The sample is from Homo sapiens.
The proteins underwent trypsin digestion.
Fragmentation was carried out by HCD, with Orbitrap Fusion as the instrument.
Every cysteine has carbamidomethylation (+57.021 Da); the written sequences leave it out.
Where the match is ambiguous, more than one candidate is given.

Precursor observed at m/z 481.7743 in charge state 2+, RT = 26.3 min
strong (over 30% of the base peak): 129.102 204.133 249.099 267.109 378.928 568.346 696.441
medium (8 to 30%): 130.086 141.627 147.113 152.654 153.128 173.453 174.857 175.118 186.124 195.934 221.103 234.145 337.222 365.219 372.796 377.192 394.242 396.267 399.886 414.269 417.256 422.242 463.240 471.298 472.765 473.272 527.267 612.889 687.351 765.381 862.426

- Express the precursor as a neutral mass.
  961.534 Da, obtained as 2 × (m/z − 1.00728).

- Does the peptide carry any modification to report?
  No.

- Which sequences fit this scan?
  1. EHKPGPIGK (near certain)

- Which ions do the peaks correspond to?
  147.113: y1+, 204.133: y2+, 414.269: y4+, 471.298: y5+, 568.346: y6+, 696.441: y7+, 417.256: y8++, 267.109: b2+, 129.102: y1-H2O+, 130.086: y1-NH3+, 186.124: y2-H2O+, 249.099: b2-H2O+, 377.192: b3-H2O+, 472.765: p-H2O++, 365.219: internal PGPI, 422.242: internal PGPIG

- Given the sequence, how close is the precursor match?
  The calculated m/z comes out at 481.7745, for an error of -0.5 ppm.